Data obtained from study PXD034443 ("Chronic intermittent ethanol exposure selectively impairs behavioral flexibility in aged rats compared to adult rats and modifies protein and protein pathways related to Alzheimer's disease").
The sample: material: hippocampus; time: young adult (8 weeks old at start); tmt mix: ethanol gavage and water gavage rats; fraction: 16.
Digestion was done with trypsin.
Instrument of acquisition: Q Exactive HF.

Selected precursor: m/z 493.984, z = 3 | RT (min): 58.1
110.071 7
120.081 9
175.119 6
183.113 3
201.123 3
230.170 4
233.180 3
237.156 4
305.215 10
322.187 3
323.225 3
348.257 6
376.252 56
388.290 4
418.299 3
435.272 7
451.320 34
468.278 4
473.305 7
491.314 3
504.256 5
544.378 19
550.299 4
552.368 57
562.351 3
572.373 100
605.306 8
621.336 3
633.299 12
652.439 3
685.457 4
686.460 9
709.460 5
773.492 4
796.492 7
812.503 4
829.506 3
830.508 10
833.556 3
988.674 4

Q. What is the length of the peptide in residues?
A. Peptide length = 9 residues.

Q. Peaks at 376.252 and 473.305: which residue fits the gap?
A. Measured gap 97.053 versus residue mass 97.053: a match to proline (P).

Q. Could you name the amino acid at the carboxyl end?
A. Lysine [K].

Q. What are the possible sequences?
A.
#1 (+304.21)-APVISGVTK(+304.21) | 99%

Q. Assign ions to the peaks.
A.
183.113 → internal IS-H2O
201.123 → internal IS
305.215 → intact tag
348.257 → a1
376.252 → b1
451.320 → y1
473.305 → b2
544.378 → a3
552.368 → y2
572.373 → b3
685.457 → b4
829.506 → b6

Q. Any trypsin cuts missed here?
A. Missed cleavages: none.

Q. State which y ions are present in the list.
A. y1 and y2.